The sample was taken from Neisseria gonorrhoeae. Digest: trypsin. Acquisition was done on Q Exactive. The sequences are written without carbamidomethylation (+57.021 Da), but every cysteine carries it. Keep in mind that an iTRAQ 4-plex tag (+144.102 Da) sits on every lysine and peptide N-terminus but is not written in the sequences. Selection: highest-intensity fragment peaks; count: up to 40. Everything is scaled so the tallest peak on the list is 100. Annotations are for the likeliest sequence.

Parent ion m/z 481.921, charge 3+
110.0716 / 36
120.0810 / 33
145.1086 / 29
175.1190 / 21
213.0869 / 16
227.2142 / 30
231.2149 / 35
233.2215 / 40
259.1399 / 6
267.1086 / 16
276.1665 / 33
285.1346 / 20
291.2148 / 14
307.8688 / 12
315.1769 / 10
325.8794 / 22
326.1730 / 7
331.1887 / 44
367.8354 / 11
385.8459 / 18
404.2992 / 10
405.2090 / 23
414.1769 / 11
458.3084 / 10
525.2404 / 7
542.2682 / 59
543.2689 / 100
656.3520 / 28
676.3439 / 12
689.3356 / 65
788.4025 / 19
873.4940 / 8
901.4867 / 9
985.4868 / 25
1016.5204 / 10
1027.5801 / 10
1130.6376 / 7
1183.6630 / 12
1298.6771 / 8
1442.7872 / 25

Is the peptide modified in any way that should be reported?
Negative.

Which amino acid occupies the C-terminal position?
It is arginine (R).

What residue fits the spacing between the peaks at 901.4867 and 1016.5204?
The distance between the peaks is 115.0337, which fits the residue mass of aspartate (D), 115.0269.

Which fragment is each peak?
Imm-H	110.0716
Imm-F	120.0810
tag ion	145.1086
y1	175.1190
internal-PD	213.0869
y2-NH3	259.1399
internal-HE	267.1086
y2	276.1665
internal-FH	285.1346
internal-PDI	326.1730
b1	331.1887
y3	405.2090
internal-FHE	414.1769
y4-NH3	525.2404
y4	542.2682
b3	543.2689
b4	656.3520
y5	689.3356
y6	788.4025
y7	901.4867
y8	1016.5204

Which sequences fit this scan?
WPDIVFHETR [almost certain]

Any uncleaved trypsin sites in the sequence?
It has none.